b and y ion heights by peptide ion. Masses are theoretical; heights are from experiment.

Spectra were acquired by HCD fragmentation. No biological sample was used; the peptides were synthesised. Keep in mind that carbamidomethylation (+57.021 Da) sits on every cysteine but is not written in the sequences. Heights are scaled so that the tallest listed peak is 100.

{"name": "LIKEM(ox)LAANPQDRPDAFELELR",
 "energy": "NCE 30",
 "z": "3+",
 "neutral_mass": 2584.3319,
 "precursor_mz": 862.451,
 "Mz": [175.12, 227.18, 288.20, 484.31, 530.33, 549.30, 623.33, 631.35, 793.40, 850.42, 854.94, 877.48, 885.94, 921.46, 978.00, 1028.51, 1051.52, 1085.05, 1089.56, 1116.04, 1149.58, 1180.09, 1236.63],
 "intensity": [44, 29, 79, 46, 17, 12, 47, 15, 60, 39, 18, 34, 47, 80, 52, 16, 42, 100, 22, 34, 24, 13, 41],
 "ann": ["y1", "b2", "y2", "b4", "y4", "b10^2", "y10^2", "b5", "y13^2", "y14^2", "b15^2", "y7", "y15^2", "y16^2", "y17^2", "b18^2", "y18^2", "b19^2", "y9", "y19^2", "b20^2", "y20^2", "y21^2"]}

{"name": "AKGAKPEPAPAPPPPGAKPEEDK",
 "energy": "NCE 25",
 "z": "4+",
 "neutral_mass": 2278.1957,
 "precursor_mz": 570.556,
 "Mz": [147.11, 200.14, 262.14, 309.14, 372.55, 390.22, 391.18, 404.90, 408.71, 421.22, 425.74, 444.90, 474.27, 477.25, 485.75, 509.79, 534.27, 558.31, 582.80, 606.84, 617.28, 630.35, 631.32, 666.84, 673.36, 711.70, 715.37, 767.92, 779.44, 873.43, 970.48, 1018.57, 1067.54],
 "intensity": [7, 2, 16, 1, 20, 3, 1, 12, 1, 22, 29, 2, 14, 5, 4, 100, 13, 27, 19, 4, 12, 1, 68, 12, 9, 3, 18, 5, 2, 6, 19, 8, 6],
 "ann": ["y1", "b2", "y2", "y5^2", "b12^3", "b8^2", "y3", "b13^3", "y7^2", "y12^3", "b9^2", "y13^3", "b10^2", "y14^3", "y9^2", "b11^2", "y10^2", "b12^2", "y11^2", "b13^2", "y5", "b20^3", "y12^2", "y13^2", "b21^3", "b22^3", "y14^2", "b17^2", "b8", "y8", "y9", "b11", "y10"]}

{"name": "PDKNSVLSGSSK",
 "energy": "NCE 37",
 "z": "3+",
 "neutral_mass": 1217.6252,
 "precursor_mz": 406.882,
 "Mz": [147.11, 213.09, 228.12, 233.12, 234.14, 271.63, 321.18, 341.18, 378.20, 455.22, 465.23, 542.26, 578.31, 641.33, 677.38, 764.41, 878.46],
 "intensity": [28, 12, 2, 1, 52, 4, 29, 13, 39, 11, 100, 11, 52, 5, 2, 3, 2],
 "ann": ["y1", "b2", "b4^2", "y5^2", "y2", "b5^2", "y3", "b3", "y4", "b4", "y5", "b5", "y6", "b6", "y7", "y8", "y9"]}

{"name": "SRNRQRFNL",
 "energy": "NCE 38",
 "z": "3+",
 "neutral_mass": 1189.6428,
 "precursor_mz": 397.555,
 "Mz": [132.10, 244.14, 246.14, 257.65, 321.68, 358.18, 399.73, 473.26, 474.26, 514.28, 549.31, 642.34, 677.37],
 "intensity": [69, 80, 11, 82, 63, 60, 39, 100, 88, 56, 14, 96, 41],
 "ann": ["y1", "b2", "y2", "b4^2", "b5^2", "b3", "b6^2", "b7^2", "y7^2", "b4", "y4", "b5", "y5"]}

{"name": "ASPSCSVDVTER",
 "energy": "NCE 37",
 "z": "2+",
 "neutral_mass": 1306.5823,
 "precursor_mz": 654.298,
 "Mz": [159.08, 175.12, 256.13, 304.16, 343.16, 405.21, 483.22, 504.28, 526.74, 575.26, 618.78, 619.30, 718.37, 805.41, 965.44, 1052.47, 1133.48, 1149.52, 1236.55],
 "intensity": [7, 23, 1, 4, 1, 17, 3, 50, 1, 25, 1, 48, 31, 74, 69, 100, 1, 19, 1],
 "ann": ["b2", "y1", "b3", "y2", "b4", "y3", "y8^2", "y4", "y9^2", "y10^2", "y11^2", "y5", "y6", "y7", "y8", "y9", "b11", "y10", "y11"]}

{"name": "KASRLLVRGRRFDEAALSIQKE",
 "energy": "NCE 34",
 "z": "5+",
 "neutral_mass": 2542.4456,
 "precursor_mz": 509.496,
 "Mz": [148.06, 186.12, 200.14, 202.61, 222.14, 259.15, 276.16, 302.67, 359.21, 404.21, 431.95, 443.27, 462.81, 480.97, 517.30, 519.31, 562.33, 586.01, 592.66, 609.69, 647.38, 676.39, 714.09, 717.41, 756.77, 788.45, 914.03, 988.53],
 "intensity": [18, 1, 1, 1, 1, 5, 44, 4, 2, 23, 2, 1, 1, 1, 14, 22, 8, 25, 1, 100, 24, 14, 7, 2, 1, 1, 1, 1],
 "ann": ["y1", "b5^3", "b2", "y3^2", "b4^2", "y4^2", "y2", "y5^2", "y6^2", "y3", "b11^3", "b4", "b8^2", "b12^3", "y4", "b13^3", "b14^3", "b15^3", "y15^3", "b16^3", "b17^3", "b18^3", "b19^3", "y6", "b20^3", "y7", "b16^2", "y9"]}

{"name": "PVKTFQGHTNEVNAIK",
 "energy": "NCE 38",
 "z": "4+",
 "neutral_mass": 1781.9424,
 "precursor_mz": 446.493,
 "Mz": [147.11, 197.13, 260.20, 287.17, 299.16, 325.22, 331.23, 332.85, 361.52, 370.86, 413.88, 426.27, 445.28, 448.24, 498.77, 541.78, 544.35, 555.79, 620.31, 669.84, 673.39, 701.40, 729.87, 758.42, 787.43, 888.48, 895.48, 1082.56],
 "intensity": [100, 43, 45, 4, 35, 14, 22, 4, 10, 18, 20, 7, 49, 13, 11, 4, 13, 19, 42, 7, 7, 4, 2, 3, 5, 5, 4, 2],
 "ann": ["y1", "b2", "y2", "b5^2", "b8^3", "b3", "y3", "b9^3", "y10^3", "b10^3", "b11^3", "b4", "y4", "b8^2", "b9^2", "y10^2", "y5", "b10^2", "b11^2", "b12^2", "y6", "b6", "y13^2", "b7", "y7", "y8", "b8", "y10"]}

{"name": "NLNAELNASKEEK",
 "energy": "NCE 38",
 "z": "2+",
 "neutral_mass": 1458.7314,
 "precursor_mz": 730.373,
 "Mz": [147.11, 228.13, 276.16, 342.18, 405.20, 413.21, 459.75, 524.27, 533.29, 542.26, 559.79, 616.81, 620.33, 655.34, 673.35, 691.36, 805.41, 840.42, 918.49, 1047.53, 1118.57, 1232.61],
 "intensity": [15, 100, 16, 32, 17, 16, 3, 3, 26, 8, 2, 4, 39, 3, 5, 32, 46, 2, 44, 26, 27, 25],
 "ann": ["y1", "b2", "y2", "b3", "y3", "b4", "y8^2", "y9^2", "y4", "b5", "y10^2", "y11^2", "y5", "b6", "y12^2", "y6", "y7", "b8", "y8", "y9", "y10", "y11"]}

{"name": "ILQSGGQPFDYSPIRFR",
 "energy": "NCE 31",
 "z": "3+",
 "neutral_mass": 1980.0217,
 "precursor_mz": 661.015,
 "Mz": [175.12, 227.18, 322.19, 344.72, 355.23, 442.27, 469.76, 527.28, 600.81, 649.34, 688.43, 713.37, 741.88, 770.39, 775.46, 813.90, 877.93, 934.48, 938.52, 1297.67],
 "intensity": [4, 16, 1, 1, 6, 1, 26, 3, 3, 58, 2, 3, 11, 34, 1, 100, 71, 15, 18, 2],
 "ann": ["y1", "b2", "y2", "y5^2", "b3", "b4", "y7^2", "y8^2", "y9^2", "y10^2", "y5", "y11^2", "y12^2", "y13^2", "y6", "y14^2", "y15^2", "y16^2", "y7", "y10"]}

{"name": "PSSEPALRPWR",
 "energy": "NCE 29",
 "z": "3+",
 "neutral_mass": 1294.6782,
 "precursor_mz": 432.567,
 "Mz": [175.12, 185.09, 272.12, 401.17, 419.72, 448.27, 458.25, 512.79, 556.30, 561.29, 569.26, 599.82],
 "intensity": [2, 4, 1, 1, 1, 20, 2, 3, 35, 1, 1, 100],
 "ann": ["y1", "b2", "b3", "b4", "b8^2", "y7^2", "y3", "y8^2", "y9^2", "b10^2", "b6", "y10^2"]}